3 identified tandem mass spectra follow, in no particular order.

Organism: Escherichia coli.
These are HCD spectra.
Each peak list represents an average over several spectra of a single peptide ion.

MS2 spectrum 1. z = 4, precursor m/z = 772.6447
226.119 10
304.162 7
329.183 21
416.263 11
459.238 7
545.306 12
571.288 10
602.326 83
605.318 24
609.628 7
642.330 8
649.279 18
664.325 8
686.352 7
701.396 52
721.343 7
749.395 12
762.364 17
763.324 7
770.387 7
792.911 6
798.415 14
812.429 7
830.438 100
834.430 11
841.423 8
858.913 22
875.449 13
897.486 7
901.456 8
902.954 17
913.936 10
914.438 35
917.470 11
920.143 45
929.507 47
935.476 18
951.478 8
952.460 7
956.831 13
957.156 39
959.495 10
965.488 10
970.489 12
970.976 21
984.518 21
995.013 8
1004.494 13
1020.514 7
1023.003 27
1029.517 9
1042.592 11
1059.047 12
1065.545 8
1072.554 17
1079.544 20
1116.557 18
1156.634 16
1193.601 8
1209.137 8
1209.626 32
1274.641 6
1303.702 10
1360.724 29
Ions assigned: 830.438 [y7], 602.326 [y5], 701.396 [y6], 929.507 [y8], 1360.724 [y12], 329.183 [b3], 1116.557 [y21^2], 902.954 [y16^2], 1156.634 [y10], 545.306 [y4], 1059.047 [y20^2], 749.395 [y13^2], 416.263 [y3], 1042.592 [y9], 226.119 [QP internal], 959.495 [y17^2], 1303.702 [y11], 995.013 [y18^2], 812.429 [y7-H2O], 792.911 [y14^2]
Proposed peptide: TVQPLMK(cm)DGAALGYSHGFNIVEVGEQIR
Est. probability: 99%

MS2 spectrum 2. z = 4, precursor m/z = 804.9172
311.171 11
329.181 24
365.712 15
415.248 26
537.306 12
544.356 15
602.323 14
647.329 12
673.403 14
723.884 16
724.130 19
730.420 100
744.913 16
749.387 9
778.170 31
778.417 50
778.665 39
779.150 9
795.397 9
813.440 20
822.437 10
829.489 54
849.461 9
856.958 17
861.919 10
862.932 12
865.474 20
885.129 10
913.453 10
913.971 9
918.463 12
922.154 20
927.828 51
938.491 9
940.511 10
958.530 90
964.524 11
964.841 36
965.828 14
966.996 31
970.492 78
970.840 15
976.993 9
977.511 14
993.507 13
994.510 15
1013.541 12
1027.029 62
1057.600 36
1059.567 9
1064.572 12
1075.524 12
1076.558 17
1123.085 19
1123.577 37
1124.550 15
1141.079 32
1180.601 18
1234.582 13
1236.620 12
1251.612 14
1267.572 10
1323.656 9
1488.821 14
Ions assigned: 730.420 [y6], 958.530 [y8], 829.489 [y7], 1123.577 [y21^2 13C], 1057.600 [y9], 415.248 [y7^2], 329.181 [b3], 813.440 [y14^2], 1123.085 [y21^2], 1180.601 [y22^2], 856.958 [y15^2], 744.913 [y13^2], 544.356 [y4], 365.712 [y6^2], 673.403 [y5], 1488.821 [y13], 311.171 [b3-H2O], 940.511 [y8-H2O], 938.491 [y16^2]
Proposed peptide: TVQPLM(ox)K(carb)DGAALGYSHGFNIVEVGEQIRK
Est. probability: 95%

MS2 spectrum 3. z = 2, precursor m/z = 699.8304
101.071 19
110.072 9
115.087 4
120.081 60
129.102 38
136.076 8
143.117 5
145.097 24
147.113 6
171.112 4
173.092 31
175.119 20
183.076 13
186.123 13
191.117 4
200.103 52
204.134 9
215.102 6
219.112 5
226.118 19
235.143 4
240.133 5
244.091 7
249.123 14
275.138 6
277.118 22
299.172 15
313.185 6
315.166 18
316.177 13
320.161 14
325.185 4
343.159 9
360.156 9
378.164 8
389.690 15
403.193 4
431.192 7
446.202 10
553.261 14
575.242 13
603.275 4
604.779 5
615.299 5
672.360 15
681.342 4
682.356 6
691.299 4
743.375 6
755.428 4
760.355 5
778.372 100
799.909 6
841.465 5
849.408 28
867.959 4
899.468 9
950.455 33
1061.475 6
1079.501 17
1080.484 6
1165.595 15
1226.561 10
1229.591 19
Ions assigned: 778.372 [y6], 120.081 [F immonium], 129.102 [y1-H2O], 950.455 [y8], 173.092 [b2], 849.408 [y7], 145.097 [a2], 277.118 [FE internal], 101.071 [Q immonium], 226.118 [PQ internal], 1079.501 [y9], 389.690 [y6^2], 249.123 [FE-CO internal], 553.261 [y4], 320.161 [b3], 186.123 [y2-H2O], 575.242 [PQYE(cam) internal], 1226.561 [y10], 360.156 [FET-H2O internal], 204.134 [y2], 378.164 [FET internal], 136.076 [Y immonium], 431.192 [b4-H2O], 244.091 [E(cam)G internal], 147.113 [y1], 604.779 [y10-H2O^2], 219.112 [AF internal], 760.355 [y6-H2O], 191.117 [AF-CO internal], 603.275 [b6-H2O]
Proposed peptide: TAFETAPQYE(cam)GK
Est. probability: 99%